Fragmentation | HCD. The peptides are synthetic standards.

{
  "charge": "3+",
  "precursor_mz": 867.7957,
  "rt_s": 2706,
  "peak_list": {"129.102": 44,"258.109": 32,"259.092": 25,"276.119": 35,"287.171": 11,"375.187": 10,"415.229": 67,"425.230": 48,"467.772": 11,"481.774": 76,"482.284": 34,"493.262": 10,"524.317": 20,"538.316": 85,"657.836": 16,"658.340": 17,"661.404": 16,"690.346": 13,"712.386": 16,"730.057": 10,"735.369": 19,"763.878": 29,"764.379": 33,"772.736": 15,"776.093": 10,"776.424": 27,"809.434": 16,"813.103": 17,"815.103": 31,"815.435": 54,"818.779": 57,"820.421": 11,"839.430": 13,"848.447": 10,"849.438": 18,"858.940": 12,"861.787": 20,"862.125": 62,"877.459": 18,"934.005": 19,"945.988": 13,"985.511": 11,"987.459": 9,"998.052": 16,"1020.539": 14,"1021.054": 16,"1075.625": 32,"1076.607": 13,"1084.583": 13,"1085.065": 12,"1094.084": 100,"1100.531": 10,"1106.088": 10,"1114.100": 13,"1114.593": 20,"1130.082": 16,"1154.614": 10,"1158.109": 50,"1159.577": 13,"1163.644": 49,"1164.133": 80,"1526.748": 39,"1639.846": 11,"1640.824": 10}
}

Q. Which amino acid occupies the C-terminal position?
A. The residue is glutamate (E).

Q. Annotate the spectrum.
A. 276.119 = y2+ +QE | 375.187 = y3+ +V | 735.369 = y6+ +KTM | 848.447 = y7+ +L | 985.511 = y8+ +H | 493.262 = y8++ | 1100.531 = y9+ +D | 657.836 = y11++ +TL | 1526.748 = y13+ +PD | 763.878 = y13++ | 1639.846 = y14+ +L | 820.421 = y14++ | 1094.084 = y19++ | 1158.109 = y21++ +GA | 815.103 = y22+++ +K | 287.171 = b3+ +SAK | 415.229 = b5+ +GA | 425.230 = b9++ | 481.774 = b10++ +L | 1075.625 = b11+ +L | 538.316 = b11++ | 877.459 = b17++ | 934.005 = b18++ +L | 998.052 = b19++ +K | 1114.100 = b21++ +TM | 1163.644 = b22++ +V | 258.109 = y2-H2O+ | 259.092 = y2-NH3+ | 1085.065 = y19-H2O++ | 1154.614 = b22-H2O++ | 861.787 = prec-H2O+++ | 862.125 = prec-NH3+++ | 661.404 = int(PSIHLL) | 658.340 = y11++ iso1 | 764.379 = y13++ iso1 | 815.435 = y22+++ iso1 | 1114.593 = b21++ iso1

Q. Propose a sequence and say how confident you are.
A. SAKGAPSIHLLPDTLDHLKTMVQE (firm)